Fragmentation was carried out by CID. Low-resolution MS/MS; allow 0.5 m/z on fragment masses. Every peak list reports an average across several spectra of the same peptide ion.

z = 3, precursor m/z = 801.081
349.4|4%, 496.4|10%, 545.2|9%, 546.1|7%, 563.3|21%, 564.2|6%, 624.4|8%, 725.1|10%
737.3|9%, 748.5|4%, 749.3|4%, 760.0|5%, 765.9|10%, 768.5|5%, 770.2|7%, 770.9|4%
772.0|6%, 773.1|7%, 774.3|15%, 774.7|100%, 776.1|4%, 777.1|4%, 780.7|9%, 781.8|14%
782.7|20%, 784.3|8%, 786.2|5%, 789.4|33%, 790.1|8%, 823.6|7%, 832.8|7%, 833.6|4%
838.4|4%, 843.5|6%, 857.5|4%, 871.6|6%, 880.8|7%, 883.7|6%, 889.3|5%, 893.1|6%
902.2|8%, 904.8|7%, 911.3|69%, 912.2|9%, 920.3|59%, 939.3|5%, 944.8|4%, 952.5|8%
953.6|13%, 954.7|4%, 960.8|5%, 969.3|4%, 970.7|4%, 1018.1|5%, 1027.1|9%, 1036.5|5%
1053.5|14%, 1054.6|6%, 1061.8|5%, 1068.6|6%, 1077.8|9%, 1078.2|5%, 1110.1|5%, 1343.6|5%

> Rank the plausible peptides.
FNDSVPYPLTTLTNTLQFTTK
Confidence: high

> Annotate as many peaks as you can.
* 496.4 = y4+
* 545.2 = b5-H2O+
* 563.3 = b5+
* 564.2 = b5+ isotope
* 624.4 = y5+
* 737.3 = y6+
* 782.7 = b14++
* 790.1 = y14++
* 838.4 = y7+
* 871.6 = y15++
* 920.3 = y16++ or b8+
* 952.5 = y8+
* 953.6 = b17++
* 1027.1 = b18++
* 1036.5 = y9-NH3+
* 1053.5 = y9+
* 1054.6 = y9+ isotope
* 1077.8 = b19++

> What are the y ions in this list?
y4, y5, y6, y7, y8, y9, y14 and y15.